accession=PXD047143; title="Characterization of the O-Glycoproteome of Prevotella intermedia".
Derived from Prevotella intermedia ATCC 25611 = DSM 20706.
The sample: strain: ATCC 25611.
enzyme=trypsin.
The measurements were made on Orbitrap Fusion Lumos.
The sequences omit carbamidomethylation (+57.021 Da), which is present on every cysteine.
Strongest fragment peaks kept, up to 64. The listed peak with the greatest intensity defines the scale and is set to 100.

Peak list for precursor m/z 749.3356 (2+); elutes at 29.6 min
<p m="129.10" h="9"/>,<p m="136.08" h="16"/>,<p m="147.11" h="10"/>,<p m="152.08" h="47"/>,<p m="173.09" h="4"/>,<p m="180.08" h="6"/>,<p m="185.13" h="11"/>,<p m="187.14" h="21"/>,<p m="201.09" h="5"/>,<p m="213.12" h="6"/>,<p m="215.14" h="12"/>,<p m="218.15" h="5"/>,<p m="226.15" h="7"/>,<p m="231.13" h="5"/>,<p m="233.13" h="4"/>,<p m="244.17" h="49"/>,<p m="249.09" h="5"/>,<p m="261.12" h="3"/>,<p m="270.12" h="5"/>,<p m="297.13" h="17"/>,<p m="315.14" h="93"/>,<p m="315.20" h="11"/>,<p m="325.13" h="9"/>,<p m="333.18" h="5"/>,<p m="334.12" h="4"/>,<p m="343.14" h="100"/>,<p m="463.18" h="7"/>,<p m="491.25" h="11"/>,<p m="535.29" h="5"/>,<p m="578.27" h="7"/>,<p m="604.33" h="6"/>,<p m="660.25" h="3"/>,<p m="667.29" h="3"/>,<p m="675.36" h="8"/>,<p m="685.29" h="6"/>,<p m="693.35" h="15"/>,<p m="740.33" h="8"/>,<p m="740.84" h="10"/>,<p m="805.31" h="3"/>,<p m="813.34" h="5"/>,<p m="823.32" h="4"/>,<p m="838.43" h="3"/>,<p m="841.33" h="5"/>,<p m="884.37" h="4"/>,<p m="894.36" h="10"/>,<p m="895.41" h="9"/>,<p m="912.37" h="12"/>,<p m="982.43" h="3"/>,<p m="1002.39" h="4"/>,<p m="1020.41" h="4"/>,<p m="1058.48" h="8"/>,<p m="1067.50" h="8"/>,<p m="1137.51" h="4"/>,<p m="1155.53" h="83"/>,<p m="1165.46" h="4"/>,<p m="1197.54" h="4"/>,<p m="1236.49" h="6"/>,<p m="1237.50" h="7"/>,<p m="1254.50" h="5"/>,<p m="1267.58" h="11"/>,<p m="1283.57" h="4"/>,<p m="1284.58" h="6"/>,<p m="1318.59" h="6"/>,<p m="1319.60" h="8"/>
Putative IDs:
  [+42.0106]-HYPYSDGTGYAPK	0.80
Neutral mass: 1496.657 Da
Peak labels:
343.14: b2
315.14: a2
1155.53: y11
244.17: y2
152.08: a1
136.08: imm(Y)
693.35: y7
315.20: y3
147.11: y1
740.84: precursor-H2O 2+ iso1
325.13: b2-H2O
895.41: y9
129.10: y1-H2O
740.33: precursor-H2O 2+
1319.60: y12 iso1
1058.48: y10
1237.50: b11-H2O iso1
463.18: int PYSD
578.27: y11 2+
226.15: y2-H2O
180.08: b1
1318.59: y12
1236.49: b11-H2O
535.29: y5
1254.50: b11
1002.39: b9-H2O
1020.41: b9
1137.51: y11-H2O
233.13: int YP-CO
1165.46: b10-H2O
805.31: b6
261.12: int YP